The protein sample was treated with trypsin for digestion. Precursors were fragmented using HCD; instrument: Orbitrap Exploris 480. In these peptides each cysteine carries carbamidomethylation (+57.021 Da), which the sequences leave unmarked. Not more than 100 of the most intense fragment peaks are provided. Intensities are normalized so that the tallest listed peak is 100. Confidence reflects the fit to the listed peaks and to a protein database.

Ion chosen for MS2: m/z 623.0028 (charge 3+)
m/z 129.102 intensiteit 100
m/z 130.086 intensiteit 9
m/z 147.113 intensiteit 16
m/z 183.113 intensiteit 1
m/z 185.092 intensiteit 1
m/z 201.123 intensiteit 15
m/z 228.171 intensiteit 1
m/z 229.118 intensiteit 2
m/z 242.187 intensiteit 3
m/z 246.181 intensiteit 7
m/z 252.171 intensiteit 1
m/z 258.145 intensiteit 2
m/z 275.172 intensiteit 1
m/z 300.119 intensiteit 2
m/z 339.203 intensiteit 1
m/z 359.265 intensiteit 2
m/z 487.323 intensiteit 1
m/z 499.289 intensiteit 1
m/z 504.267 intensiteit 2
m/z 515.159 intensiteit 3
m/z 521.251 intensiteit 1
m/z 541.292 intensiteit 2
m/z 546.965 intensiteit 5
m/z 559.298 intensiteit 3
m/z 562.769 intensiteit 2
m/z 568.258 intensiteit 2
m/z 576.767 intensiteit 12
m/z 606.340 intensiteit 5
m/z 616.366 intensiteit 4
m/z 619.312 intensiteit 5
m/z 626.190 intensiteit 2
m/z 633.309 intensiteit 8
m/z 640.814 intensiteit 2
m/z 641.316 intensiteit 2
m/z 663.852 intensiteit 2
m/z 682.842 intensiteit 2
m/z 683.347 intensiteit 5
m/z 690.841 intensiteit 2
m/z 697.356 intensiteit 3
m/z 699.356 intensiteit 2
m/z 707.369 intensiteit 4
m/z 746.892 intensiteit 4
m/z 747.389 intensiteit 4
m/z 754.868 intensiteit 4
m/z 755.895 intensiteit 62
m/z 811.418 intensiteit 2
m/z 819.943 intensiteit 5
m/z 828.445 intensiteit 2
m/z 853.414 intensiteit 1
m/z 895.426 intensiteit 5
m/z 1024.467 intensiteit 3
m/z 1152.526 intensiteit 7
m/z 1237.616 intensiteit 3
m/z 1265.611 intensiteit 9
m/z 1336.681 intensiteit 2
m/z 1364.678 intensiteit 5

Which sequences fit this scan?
{"DLKPSDLNRPDEQLVK": "99%"}

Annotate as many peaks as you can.
129.10 (y1-H2O), 130.09 (y1-NH3), 147.11 (y1), 185.09 (PS internal), 201.12 (a2), 228.17 (y2-H2O), 229.12 (b2), 242.19 (LK internal), 246.18 (y2), 300.12 (PSD internal), 339.20 (b3-H2O), 359.27 (y3), 487.32 (y4), 504.27 (y13^3), 541.29 (b5), 546.97 (y14^3), 606.34 (y10^2), 616.37 (y5), 663.85 (y11^2), 683.35 (PSDLNR internal), 690.84 (b12^2), 707.37 (y12^2), 746.89 (y13-H2O^2), 747.39 (y13-NH3^2), 754.87 (b13^2), 755.90 (y13^2), 811.42 (b14^2), 819.94 (y14^2), 828.45 (y7)